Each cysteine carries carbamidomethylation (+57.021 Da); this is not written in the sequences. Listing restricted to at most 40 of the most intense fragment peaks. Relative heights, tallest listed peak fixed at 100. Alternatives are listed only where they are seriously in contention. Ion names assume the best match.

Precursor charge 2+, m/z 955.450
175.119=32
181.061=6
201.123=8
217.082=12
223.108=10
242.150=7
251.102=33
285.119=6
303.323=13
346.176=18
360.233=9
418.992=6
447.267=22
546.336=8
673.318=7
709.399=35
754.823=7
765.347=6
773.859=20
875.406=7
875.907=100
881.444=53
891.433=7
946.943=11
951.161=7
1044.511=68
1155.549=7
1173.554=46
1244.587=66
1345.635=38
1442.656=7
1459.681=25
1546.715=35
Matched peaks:
175.119 y1
201.123 int(SI)
223.108 a2
251.102 b2
346.176 b3-H2O
360.233 y3
447.267 y4
546.336 y5
673.318 y12^2+
709.399 y6
765.347 y14-NH3^2+
773.859 y14^2+
881.444 y8
946.943 p-NH3^2+
1044.511 y9
1155.549 y10-H2O
1173.554 y10
1244.587 y11
1345.635 y12
1442.656 y13-NH3
1459.681 y13
1546.715 y14
Best candidate: YSISNTAEYGDYVSGKR
Posterior probability: 0.99
Formula: C83H124N22O30; Observed mass: 1908.885 Da; Order taken from the database: Y1-S2, G10-D11, G15-K16

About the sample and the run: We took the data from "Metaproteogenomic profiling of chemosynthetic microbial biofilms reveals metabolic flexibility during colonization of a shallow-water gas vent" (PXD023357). Digestion: trypsin.